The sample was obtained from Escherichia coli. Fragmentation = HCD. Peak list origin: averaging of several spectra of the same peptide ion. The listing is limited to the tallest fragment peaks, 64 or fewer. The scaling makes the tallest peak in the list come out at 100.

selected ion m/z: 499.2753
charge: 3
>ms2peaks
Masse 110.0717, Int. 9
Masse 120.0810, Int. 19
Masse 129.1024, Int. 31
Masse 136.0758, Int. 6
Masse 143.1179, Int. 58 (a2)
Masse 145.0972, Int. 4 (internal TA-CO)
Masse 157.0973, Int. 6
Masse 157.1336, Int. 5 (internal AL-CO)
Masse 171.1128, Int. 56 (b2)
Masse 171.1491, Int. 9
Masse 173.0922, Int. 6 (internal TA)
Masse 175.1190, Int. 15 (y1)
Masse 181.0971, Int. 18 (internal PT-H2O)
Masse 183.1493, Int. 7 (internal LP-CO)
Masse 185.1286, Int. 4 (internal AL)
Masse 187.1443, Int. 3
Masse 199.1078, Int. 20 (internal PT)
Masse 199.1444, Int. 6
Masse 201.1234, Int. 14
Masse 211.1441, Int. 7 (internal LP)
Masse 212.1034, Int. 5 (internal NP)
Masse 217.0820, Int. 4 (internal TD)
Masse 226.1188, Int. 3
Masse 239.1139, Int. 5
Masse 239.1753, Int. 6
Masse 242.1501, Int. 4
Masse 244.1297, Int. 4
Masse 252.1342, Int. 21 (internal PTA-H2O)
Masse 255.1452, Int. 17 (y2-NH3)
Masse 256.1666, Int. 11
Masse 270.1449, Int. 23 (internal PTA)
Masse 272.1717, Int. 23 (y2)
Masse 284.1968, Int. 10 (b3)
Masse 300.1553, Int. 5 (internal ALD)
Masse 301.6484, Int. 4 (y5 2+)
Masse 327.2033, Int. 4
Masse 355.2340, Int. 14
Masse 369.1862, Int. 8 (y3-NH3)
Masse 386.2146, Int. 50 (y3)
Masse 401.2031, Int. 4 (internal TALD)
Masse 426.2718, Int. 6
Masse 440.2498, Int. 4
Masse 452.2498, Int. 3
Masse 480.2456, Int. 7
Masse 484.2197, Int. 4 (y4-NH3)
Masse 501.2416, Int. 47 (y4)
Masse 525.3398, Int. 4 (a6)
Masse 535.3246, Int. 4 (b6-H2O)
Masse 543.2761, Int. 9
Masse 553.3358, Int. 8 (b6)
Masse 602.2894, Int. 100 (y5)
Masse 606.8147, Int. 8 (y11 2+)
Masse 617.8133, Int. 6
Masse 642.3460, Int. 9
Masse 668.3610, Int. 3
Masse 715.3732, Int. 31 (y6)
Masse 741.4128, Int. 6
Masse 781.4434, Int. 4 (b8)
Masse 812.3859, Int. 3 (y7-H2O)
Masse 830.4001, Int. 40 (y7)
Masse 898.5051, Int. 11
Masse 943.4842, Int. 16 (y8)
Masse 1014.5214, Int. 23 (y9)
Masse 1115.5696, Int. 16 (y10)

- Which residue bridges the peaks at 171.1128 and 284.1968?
  The separation is 113.0840, consistent with leucine or isoleucine (L/I) at residue mass 113.0841.

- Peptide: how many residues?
  The peptide is 14 residues long.

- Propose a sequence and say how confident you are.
  1. GLLPTALDITDNPR	confident, 99%

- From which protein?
  Lipoprotein 28 (nlpA, P04846), residues 163 to 176.

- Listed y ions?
  y1, y2, y3, y4, y5, y6, y7, y8, y9, y10 and y11.

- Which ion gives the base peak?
  For m/z 602.2894, the assignment is y5: the last 5 residues (TDNPR), charge 1+.

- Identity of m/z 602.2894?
  Peak at m/z 602.2894, assigned y5: the last 5 residues (TDNPR), charge 1+.